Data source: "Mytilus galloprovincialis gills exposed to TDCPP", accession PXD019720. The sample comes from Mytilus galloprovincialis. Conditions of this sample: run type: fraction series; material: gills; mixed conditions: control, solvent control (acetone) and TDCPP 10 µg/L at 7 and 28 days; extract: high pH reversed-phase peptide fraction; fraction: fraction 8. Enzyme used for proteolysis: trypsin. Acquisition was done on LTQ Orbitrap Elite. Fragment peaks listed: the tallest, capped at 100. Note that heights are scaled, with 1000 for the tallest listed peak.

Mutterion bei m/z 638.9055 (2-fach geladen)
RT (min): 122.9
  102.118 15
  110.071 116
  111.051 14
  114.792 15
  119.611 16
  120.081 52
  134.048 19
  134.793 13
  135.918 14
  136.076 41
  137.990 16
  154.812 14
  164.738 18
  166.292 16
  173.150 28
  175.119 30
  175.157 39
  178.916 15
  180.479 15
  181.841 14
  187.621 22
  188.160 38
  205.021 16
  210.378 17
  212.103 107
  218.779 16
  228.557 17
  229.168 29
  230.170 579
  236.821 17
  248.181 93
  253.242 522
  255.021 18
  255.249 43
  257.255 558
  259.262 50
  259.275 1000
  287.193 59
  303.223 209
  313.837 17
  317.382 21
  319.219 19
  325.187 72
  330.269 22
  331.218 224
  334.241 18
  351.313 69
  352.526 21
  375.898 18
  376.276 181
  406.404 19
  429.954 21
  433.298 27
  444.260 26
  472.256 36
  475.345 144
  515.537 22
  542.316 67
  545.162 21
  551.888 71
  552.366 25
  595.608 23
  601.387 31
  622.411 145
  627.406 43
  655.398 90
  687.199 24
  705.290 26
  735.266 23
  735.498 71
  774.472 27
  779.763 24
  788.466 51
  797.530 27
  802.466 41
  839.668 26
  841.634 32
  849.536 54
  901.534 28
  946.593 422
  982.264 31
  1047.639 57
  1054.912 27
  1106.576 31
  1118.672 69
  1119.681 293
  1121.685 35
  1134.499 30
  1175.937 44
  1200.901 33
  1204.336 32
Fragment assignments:
cleaved tag: 230.17
y6+: 946.59
b1+: 331.22
a1+: 303.22
y1+: 376.28
y3+: 622.41
y2+: 475.35
b4+: 655.40
internal PNL: 325.19
y4+: 735.50
b3+: 542.32
y5+: 849.54
immonium F: 120.08
a4+: 627.41
b5+: 802.47
internal PNLF: 472.26
b6+: 901.53
a5+: 774.47
Assignment: (+229.16)-TPNLFVK(+229.16)
Reliability: near certain
Mods: a TMT 6/10/11-plex tag on the N-terminus and a TMT 6/10/11-plex tag on K7; Elemental formula: C55[13C]8H103N11[15N]2O14; Error: +0.6 ppm; Order not fixed by the main ion series: none